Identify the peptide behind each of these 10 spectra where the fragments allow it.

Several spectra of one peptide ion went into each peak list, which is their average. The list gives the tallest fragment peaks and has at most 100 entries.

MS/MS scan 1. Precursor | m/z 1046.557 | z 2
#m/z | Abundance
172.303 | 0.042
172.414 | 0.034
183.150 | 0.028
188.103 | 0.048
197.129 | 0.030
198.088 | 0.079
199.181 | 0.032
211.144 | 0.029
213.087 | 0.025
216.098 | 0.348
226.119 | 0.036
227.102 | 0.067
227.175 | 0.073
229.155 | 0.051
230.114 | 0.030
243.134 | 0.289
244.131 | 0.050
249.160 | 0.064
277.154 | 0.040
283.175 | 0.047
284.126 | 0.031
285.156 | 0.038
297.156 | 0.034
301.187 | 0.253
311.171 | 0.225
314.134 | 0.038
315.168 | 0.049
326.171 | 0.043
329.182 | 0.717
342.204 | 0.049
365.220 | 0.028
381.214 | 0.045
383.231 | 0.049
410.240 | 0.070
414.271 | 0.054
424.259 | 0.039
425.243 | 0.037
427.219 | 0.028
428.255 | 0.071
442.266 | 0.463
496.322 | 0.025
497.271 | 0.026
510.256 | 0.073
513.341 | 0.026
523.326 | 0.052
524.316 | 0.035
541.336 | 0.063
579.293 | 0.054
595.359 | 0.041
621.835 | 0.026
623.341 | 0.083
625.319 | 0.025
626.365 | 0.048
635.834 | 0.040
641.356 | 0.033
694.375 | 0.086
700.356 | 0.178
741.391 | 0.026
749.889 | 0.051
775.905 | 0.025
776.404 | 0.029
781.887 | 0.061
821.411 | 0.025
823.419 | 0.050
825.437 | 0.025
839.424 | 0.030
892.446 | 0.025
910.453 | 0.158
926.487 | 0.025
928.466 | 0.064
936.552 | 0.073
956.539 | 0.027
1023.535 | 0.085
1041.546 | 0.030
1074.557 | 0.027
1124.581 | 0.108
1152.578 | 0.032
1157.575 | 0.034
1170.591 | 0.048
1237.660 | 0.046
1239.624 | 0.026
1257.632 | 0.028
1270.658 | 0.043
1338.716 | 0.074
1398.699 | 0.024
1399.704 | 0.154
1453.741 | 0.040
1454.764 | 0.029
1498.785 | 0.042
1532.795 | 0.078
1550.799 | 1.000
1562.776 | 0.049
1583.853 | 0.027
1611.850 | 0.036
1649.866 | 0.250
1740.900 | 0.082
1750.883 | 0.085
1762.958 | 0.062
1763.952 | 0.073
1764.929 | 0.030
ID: N[+0.9840]TLIVPDTLTLSEALESFK
ID confidence: 99%
Calculated monoisotopic mass: 2091.0987 Da | From protein: Polyamine export protein (paeA, P0AE45) | Order not shown by the fragments: N1-L3, S17-K19
Ions assigned: 1550.799 is y14, 1649.866 is y15, 910.453 is y8, 1124.581 is y10, 694.375 is y6, 1023.535 is y9, 623.341 is y5, 1532.795 is y14-18, 1338.716 is y12, 1763.952 is y16+i, 510.256 is y4, 1762.958 is y16, 823.419 is y7, 1237.660 is y11, 381.214 is y3, 277.154 is y2-17, 1453.741 is y13, 314.134 is int PDT, 425.243 is b4-18, 641.356 is int PDTLTL, 1764.929 is y16+2i, 1454.764 is y13+i, 776.404 is y14(2+)+i, 427.219 is int PDTL, 825.437 is y15(2+), 892.446 is y8-18, 775.905 is y14(2+)

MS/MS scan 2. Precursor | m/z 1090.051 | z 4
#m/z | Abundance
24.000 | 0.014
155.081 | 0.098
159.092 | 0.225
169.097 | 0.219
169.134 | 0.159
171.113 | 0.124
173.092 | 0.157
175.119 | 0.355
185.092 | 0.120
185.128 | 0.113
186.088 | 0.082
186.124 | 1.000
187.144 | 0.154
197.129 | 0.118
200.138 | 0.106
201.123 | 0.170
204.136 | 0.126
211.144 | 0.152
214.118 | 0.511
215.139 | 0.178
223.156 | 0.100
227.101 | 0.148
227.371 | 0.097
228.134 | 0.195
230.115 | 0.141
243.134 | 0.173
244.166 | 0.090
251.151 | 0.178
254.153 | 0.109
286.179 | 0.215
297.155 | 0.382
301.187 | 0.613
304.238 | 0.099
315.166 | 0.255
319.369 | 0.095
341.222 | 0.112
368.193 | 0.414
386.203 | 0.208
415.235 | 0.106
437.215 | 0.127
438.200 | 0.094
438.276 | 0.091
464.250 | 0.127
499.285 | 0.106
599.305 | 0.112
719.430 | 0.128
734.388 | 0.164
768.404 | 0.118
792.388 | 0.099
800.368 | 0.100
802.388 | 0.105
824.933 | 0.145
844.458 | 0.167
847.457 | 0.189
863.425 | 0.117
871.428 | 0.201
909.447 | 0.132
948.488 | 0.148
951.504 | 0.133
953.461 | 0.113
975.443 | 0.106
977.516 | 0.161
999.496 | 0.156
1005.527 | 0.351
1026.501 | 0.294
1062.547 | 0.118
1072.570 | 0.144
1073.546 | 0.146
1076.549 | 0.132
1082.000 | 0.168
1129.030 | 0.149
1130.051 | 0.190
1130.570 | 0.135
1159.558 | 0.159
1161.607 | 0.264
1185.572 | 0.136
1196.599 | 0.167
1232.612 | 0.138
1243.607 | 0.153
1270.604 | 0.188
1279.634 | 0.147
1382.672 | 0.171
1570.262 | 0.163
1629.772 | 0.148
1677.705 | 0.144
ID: NVTAILLN[+0.9840]LQHPTQSGLWLFDC[+57.0215]GEGTQHQLLHTAFNPGK
ID confidence: 90%
Calculated monoisotopic mass: 4356.1750 Da | From protein: Ribonuclease BN (rbn, P0A8V0) | Order not shown by the fragments: N1-V2, L6-H11, P12-S15, G16-W18, F20-E24, G25-L31, T33-F35, G38-K39
Ions assigned: 186.124 is a2, 301.187 is y3, 214.118 is b2, 368.193 is b4-18, 297.155 is b3-18, 315.166 is b3, 159.092 is Imm-W, 286.179 is int TAI, 386.203 is b4, 871.428 is y8, 734.388 is y7, 1570.262 is y28(2+), 1129.030 is y20(2+), 1629.772 is y29-18(2+), 824.933 is y15(2+), 1185.572 is y21(2+), 909.447 is y24(3+), 204.136 is y2, 415.235 is y4, 499.285 is b5

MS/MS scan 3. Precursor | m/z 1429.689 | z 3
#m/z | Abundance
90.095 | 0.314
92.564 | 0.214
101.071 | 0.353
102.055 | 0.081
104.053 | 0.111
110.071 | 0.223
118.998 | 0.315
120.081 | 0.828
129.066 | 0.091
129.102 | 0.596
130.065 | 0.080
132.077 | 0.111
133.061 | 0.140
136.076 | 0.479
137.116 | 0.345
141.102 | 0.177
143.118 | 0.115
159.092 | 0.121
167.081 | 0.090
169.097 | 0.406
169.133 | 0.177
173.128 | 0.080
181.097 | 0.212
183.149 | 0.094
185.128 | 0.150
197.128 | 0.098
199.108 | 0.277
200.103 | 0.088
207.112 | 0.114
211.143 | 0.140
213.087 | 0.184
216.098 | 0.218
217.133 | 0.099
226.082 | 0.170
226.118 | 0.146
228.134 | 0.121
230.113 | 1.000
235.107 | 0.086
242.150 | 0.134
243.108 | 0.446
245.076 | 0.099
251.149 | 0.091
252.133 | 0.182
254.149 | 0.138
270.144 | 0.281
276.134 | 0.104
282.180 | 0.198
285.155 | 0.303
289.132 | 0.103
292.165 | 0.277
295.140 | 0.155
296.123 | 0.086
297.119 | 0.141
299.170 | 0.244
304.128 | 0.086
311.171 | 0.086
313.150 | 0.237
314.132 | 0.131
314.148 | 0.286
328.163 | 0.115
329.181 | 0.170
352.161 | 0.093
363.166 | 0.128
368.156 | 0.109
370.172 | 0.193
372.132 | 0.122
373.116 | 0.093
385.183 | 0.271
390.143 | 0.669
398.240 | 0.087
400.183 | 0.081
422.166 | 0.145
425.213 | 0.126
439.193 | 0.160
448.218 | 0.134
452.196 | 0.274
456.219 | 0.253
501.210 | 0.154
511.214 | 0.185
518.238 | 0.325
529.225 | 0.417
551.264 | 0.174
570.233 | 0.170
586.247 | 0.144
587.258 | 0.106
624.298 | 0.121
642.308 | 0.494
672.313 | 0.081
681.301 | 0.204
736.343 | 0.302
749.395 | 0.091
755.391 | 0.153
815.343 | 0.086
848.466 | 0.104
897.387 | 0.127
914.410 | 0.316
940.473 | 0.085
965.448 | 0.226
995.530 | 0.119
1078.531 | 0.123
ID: NQAAAMGGNVIYGISSPSQGMLSSFVPTDSQIIGQVYKC[+57.0215]PN
ID confidence: 90%
Calculated monoisotopic mass: 4286.0446 Da | From protein: Uncharacterized protein YjeI (yjeI, P0AF70) | Order not shown by the fragments: N1-Q2, G7-N9, I11-I32, G34-V36
Ions assigned: 230.113 is y2, 120.081 is Imm-F, 390.143 is y3, 642.308 is int PTDSQI, 136.076 is Imm-Y, 243.108 is b2, 529.225 is int PTDSQ, 101.071 is Imm-Q, 518.238 is y4, 914.410 is b10, 285.155 is int GQV, 314.148 is b3, 452.196 is int YKC[+57.0215], 385.183 is b4, 456.219 is b5, 299.170 is int IGQ, 313.150 is int PSQ, 965.448 is y8, 681.301 is y5, 370.172 is int PSQG, 213.087 is y2-17, 551.264 is int VYKC[+57.0215], 226.082 is b2-17, 329.181 is int SQI, 570.233 is b6-17, 439.193 is b5-17, 295.140 is int PSQ-18, 501.210 is y4-17, 297.119 is b3-17, 133.061 is y1, 448.218 is int GQVY, 314.132 is int PTD, 897.387 is b10-17, 1078.531 is y9, 372.132 is y3-18, 328.163 is int GGNV, 104.053 is Imm-M, 368.156 is b4-17, 587.258 is b6, 373.116 is y3-17, 398.240 is int IGQV, 296.123 is int PTD-18, 311.171 is int SQI-18, 815.343 is b9, 400.183 is int SPSQ

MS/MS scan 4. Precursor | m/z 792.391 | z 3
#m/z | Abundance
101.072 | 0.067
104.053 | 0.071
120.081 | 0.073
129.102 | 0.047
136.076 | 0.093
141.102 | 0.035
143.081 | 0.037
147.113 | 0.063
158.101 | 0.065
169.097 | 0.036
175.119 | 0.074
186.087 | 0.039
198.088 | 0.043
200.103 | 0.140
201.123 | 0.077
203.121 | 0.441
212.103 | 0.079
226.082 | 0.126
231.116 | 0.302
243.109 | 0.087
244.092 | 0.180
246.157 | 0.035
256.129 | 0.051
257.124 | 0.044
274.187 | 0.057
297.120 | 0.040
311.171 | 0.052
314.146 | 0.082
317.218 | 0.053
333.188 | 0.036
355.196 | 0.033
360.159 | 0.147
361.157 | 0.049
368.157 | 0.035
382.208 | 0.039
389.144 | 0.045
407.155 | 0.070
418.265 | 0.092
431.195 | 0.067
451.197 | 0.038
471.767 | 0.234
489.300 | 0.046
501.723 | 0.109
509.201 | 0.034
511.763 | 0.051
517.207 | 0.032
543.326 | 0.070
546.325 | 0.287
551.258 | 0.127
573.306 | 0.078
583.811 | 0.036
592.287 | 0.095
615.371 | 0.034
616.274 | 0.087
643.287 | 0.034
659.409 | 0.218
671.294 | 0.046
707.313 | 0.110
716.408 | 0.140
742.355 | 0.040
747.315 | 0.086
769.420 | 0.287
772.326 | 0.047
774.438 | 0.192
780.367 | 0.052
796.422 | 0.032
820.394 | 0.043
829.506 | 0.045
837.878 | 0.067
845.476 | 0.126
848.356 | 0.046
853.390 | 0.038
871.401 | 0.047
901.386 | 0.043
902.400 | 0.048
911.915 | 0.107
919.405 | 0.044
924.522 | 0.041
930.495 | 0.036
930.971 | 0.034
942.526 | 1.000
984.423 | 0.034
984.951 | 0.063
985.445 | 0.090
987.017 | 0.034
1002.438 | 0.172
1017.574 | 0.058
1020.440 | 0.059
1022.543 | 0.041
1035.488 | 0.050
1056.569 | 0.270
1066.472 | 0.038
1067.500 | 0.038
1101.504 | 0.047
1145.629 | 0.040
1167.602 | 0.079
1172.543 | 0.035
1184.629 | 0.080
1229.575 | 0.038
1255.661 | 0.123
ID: MVEAGQMTATVAQN[+0.9840]PADIGATGLK
ID confidence: 95%
Calculated monoisotopic mass: 2374.1508 Da | From protein: D-allose-binding periplasmic protein (alsB, P39265) | Order not shown by the fragments: M1-V2, G5-Q6, V11-N14, G22-L23
Ions assigned: 942.526 is y10, 203.121 is a2, 231.116 is b2, 546.325 is y6, 471.767 is y10(2+), 659.409 is y7, 774.438 is y8, 244.092 is int QN[+0.9840], 1002.438 is b10-18, 360.159 is b3, 200.103 is int AQ, 845.476 is y9, 418.265 is y4, 616.274 is b6, 747.315 is b7, 1167.602 is y12-18, 201.123 is y4-17(2+), 104.053 is Imm-M, 431.195 is b4, 101.072 is Imm-Q, 147.113 is y1, 1020.440 is b10, 317.218 is y3, 361.157 is int QMT, 902.400 is b9-18+i, 1101.504 is b11-18, 129.102 is y1-18, 848.356 is b8, 489.300 is y5, 257.124 is int AGQ, 919.405 is b9, 901.386 is b9-18, 924.522 is y10-18, 186.087 is int GQ, 169.097 is int PA, 1172.543 is b12-18, 141.102 is int PA-28

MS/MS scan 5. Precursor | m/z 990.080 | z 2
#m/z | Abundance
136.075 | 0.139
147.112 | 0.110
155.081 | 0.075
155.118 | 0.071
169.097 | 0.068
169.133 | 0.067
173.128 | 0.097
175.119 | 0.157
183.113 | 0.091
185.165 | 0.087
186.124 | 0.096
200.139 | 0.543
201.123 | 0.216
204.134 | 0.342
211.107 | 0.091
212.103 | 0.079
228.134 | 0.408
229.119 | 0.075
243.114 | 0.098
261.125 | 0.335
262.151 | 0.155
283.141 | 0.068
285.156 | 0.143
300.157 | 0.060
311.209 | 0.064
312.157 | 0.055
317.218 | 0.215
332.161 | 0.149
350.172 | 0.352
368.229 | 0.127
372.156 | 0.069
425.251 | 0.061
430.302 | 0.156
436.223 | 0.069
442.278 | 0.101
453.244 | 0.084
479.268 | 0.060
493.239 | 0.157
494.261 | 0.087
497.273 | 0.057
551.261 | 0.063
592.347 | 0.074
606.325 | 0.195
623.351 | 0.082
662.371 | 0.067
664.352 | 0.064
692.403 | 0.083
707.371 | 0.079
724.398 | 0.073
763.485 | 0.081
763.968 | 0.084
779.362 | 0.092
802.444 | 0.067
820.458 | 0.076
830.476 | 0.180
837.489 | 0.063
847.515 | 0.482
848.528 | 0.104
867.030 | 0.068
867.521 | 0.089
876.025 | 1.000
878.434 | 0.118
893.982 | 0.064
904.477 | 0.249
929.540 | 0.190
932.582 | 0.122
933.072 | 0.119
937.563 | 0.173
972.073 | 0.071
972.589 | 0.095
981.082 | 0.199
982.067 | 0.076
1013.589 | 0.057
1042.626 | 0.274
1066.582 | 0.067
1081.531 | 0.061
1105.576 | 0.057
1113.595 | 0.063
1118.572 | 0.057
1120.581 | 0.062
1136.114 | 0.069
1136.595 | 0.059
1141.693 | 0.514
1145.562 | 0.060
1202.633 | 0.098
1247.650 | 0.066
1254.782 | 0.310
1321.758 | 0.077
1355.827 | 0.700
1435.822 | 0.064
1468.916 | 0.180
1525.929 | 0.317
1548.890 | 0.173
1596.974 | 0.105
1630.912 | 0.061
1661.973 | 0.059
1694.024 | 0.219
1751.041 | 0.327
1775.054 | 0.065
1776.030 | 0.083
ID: N[+0.9840]IGPAGLTIVIVREDLLGK
ID confidence: 99%
Calculated monoisotopic mass: 1978.1463 Da | From protein: Phosphoserine aminotransferase (serC, P23721) | Order not shown by the fragments: N1-I2, R13-D15
Ions assigned: 876.025 is y17(2+), 1355.827 is y12, 1141.693 is y10, 847.515 is y16(2+), 204.134 is y2, 1751.041 is y17, 1525.929 is y14, 1254.782 is y11, 1042.626 is y9, 1694.024 is y16, 201.123 is a2, 317.218 is y3, 981.082 is prec-18(2+), 606.325 is b7-18, 929.540 is y8, 1468.916 is y13, 830.476 is y7, 493.239 is b6-18, 430.302 is y4, 147.112 is y1, 1596.974 is y15, 186.124 is y2-18, 211.107 is b2-18, 867.521 is y17-17(2+), 1776.030 is b17, 707.371 is b8-18, 820.458 is b9-18, 229.119 is b2, 155.081 is int GP, 436.223 is b5-18, 169.097 is int PA, 867.030 is y17-18(2+), 283.141 is int GPAG

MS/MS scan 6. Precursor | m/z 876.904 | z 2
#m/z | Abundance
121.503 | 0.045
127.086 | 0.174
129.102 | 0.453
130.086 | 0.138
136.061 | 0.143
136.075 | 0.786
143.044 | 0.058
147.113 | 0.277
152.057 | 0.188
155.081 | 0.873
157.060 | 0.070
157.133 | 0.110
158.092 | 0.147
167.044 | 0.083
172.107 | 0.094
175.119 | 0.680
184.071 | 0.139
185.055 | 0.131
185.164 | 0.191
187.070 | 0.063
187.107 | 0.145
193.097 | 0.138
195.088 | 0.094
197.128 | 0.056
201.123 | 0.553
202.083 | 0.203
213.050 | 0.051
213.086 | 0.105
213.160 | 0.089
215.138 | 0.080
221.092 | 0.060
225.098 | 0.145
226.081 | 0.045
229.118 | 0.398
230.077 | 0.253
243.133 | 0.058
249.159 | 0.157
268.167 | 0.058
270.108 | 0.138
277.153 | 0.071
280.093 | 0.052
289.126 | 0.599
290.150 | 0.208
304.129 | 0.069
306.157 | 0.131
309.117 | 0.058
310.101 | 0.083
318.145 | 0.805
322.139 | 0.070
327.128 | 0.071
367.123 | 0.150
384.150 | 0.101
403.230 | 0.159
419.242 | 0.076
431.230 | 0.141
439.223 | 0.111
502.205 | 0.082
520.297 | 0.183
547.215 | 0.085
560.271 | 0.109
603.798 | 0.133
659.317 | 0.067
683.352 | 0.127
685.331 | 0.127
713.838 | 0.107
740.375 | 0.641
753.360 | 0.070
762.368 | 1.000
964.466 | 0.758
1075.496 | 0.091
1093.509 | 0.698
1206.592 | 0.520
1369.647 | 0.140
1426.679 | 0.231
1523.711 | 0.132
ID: NDPGYLESHGYTLMR
ID confidence: 99%
Calculated monoisotopic mass: 1751.7937 Da | Order not shown by the fragments: N1-D2
Ions assigned: 762.368 is y13(2+), 155.081 is int PG, 318.145 is int PGY, 136.075 is Imm-Y, 964.466 is y8, 1093.509 is y9, 175.119 is y1, 740.375 is y6, 1206.592 is y10, 230.077 is b2, 1426.679 is y12, 202.083 is a2, 520.297 is y4, 127.086 is int PG-28, 249.159 is int YL-28, 367.123 is b4-17, 158.092 is y1-17, 225.098 is int SH, 431.230 is int PGYL, 1369.647 is y11, 193.097 is int GY-28, 270.108 is int DPG, 603.798 is y10(2+), 1523.711 is y13, 306.157 is y2, 685.331 is y11(2+), 683.352 is y5, 439.223 is y7(2+), 560.271 is int PGYLE, 713.838 is y12(2+), 213.086 is int DP, 384.150 is b4, 195.088 is int HG, 1075.496 is y9-18, 547.215 is b5, 310.101 is b3-17, 215.138 is int TL, 419.242 is y3, 277.153 is int YL, 327.128 is b3, 753.360 is y13-18(2+), 322.139 is int GYT, 304.129 is int GYT-18, 221.092 is int GY, 243.133 is int LE, 309.117 is b3-18, 197.128 is int TL-18, 213.050 is b2-17

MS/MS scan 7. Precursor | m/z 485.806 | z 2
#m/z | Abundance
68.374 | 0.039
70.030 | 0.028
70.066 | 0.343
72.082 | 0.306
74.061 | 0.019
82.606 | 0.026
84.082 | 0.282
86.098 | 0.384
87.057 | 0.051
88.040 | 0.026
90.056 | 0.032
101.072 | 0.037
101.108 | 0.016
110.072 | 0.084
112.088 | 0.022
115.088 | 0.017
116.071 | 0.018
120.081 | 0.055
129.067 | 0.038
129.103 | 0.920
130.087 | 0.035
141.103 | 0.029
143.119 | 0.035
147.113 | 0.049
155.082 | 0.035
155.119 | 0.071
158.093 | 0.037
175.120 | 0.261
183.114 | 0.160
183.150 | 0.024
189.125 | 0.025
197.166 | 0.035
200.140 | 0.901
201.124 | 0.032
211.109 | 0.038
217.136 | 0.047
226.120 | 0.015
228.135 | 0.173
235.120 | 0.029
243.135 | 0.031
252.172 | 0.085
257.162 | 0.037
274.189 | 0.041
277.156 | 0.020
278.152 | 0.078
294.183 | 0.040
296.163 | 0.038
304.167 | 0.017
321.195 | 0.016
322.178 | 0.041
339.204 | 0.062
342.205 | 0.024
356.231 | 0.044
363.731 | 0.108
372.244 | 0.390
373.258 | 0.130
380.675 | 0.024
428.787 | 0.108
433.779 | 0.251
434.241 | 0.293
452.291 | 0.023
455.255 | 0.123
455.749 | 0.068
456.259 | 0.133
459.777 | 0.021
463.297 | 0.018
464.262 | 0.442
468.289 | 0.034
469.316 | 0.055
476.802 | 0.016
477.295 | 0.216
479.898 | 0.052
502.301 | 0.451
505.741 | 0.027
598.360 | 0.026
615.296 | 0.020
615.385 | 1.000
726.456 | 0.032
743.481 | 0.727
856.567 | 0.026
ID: NLKIEVVR
ID confidence: 99%
Calculated monoisotopic mass: 969.5971 Da | From protein: Fumarate reductase iron-sulfur subunit (frdB, P0AC47) | Order not shown by the fragments: none
Ions assigned: 615.385 is y5, 200.140 is a2, 743.481 is y6, 502.301 is y4, 372.244 is y6(2+), 86.098 is Imm-L/I, 72.082 is Imm-V, 84.082 is Imm-K-17, 175.120 is y1, 477.295 is prec-17(2+), 228.135 is b2, 373.258 is y3, 363.731 is y6-17(2+), 428.787 is y7(2+), 339.204 is b3-17, 469.316 is b4, 87.057 is a1, 356.231 is b3, 274.189 is y2, 211.109 is b2-17, 257.162 is y2-17, 158.093 is y1-17, 726.456 is y6-17, 243.135 is int IE, 856.567 is y7, 598.360 is b5, 342.205 is int IEV, 452.291 is b4-17, 112.088 is Imm-R-17, 101.108 is Imm-K, 476.802 is prec-18(2+)

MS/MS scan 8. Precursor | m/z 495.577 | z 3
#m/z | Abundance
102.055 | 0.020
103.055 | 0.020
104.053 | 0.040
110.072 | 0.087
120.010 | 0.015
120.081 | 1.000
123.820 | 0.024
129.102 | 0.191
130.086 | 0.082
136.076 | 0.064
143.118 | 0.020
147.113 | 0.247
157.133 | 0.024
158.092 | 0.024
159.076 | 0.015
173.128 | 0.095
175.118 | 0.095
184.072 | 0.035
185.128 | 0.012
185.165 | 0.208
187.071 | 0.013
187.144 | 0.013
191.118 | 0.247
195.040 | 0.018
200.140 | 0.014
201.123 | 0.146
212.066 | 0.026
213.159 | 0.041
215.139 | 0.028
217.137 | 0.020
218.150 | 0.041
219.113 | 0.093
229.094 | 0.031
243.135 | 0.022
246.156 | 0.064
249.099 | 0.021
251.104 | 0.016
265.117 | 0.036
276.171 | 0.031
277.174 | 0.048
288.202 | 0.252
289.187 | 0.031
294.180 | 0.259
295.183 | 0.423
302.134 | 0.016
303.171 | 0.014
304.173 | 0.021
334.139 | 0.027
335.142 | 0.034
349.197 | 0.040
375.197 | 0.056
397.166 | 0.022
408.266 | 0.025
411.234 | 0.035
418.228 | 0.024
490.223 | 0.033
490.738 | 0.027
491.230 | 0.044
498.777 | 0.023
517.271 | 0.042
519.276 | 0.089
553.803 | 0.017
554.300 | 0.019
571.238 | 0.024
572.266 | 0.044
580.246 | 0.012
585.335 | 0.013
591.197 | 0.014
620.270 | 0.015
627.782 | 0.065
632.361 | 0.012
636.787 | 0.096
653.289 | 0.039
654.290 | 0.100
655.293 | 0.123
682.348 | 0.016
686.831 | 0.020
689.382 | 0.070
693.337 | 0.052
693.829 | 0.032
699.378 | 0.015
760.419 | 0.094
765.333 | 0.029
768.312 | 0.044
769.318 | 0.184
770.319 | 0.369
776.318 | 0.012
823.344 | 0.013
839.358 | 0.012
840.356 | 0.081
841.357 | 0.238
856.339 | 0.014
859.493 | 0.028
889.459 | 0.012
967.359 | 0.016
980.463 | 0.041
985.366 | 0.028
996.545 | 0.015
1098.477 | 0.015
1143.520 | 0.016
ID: NN[+0.9840]MQHVAGITEAAK
ID confidence: 55%
Other candidates: N[+0.9840]NMQHVAGITEAAK, 40%
From protein: Maltodextrin glucosidase (malZ, P21517)
Ions assigned (top candidate): 147.113 is y1, 129.102 is y1-18, 201.123 is y2-17, 760.419 is y8, 519.276 is y5, 110.072 is Imm-H, 130.086 is y1-17, 689.382 is y7, 218.150 is y2, 104.053 is Imm-M, 289.187 is y3, 859.493 is y9, 212.066 is b2-18, 418.228 is y4, 498.777 is y10(2+), 102.055 is Imm-E, 554.300 is y11-18(2+)+i, 553.803 is y11-18(2+), 996.545 is y10, 200.140 is y2-18, 632.361 is y6

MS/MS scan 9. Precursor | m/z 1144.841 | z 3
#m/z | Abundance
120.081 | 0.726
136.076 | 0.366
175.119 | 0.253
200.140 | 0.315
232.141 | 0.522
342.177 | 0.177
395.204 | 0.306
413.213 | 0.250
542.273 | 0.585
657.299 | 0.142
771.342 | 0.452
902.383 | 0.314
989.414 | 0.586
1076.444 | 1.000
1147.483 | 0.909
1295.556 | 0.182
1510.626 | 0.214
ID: NLNASNYTGGLEQFANDLDTFASSMNDFYGR
ID confidence: 90%
Calculated monoisotopic mass: 3431.5001 Da | From protein: Putative lipoprotein AcfD homolog (yghJ, P0CK95) | Order not shown by the fragments: N1-N3, S5-L18, D19-F21
Ions assigned: 1076.444 is y9, 1147.483 is y10, 120.081 is Imm-F, 989.414 is y8, 542.273 is y4, 232.141 is y2, 771.342 is y6, 136.076 is Imm-Y, 200.140 is a2, 902.383 is y7, 395.204 is y3, 175.119 is y1, 413.213 is b4, 1510.626 is y13, 342.177 is b3, 657.299 is y5

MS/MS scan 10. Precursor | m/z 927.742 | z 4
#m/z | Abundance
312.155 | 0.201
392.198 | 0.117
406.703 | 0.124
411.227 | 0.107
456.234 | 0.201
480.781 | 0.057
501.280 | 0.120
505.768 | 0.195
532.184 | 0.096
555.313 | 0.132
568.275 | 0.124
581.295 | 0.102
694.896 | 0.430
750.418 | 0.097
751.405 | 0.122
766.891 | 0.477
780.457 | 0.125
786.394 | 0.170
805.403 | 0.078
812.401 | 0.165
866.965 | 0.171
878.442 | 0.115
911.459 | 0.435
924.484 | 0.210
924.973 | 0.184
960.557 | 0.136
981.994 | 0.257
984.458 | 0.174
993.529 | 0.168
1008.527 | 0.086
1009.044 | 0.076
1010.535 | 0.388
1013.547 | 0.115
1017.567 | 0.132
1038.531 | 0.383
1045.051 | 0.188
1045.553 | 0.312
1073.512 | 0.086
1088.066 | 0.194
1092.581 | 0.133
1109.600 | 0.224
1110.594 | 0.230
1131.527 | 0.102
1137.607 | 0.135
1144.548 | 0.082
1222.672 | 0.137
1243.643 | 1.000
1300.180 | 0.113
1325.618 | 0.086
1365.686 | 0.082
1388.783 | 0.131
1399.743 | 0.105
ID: PAIGDNPFVVVLPDVVIDDASADPLRYNLAAMIAR
ID confidence: 90%
Calculated monoisotopic mass: 3706.9393 Da | From protein: UTP--glucose-1-phosphate uridylyltransferase (galF, P0AAB6) | Order not shown by the fragments: P1-N6, P7-F8, P13-D14, A20-D23, P24-R35
Ions assigned: 1243.643 is y23(2+), 911.459 is b9, 694.896 is y12(2+), 1010.535 is b10, 1038.531 is y19(2+), 981.994 is y18(2+), 1110.594 is b11+i, 1109.600 is b11, 924.484 is y17(2+), 312.155 is int PDV, 1088.066 is y20(2+), 924.973 is y17(2+)+i, 866.965 is y16(2+), 812.401 is b8, 1222.672 is b12, 1137.607 is y21(2+), 1092.581 is b11-17, 1388.783 is y12, 568.275 is b6, 1300.180 is y24(2+), 411.227 is int PDVV

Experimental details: The analysed material came from Escherichia coli. Note that fragmentation was by HCD.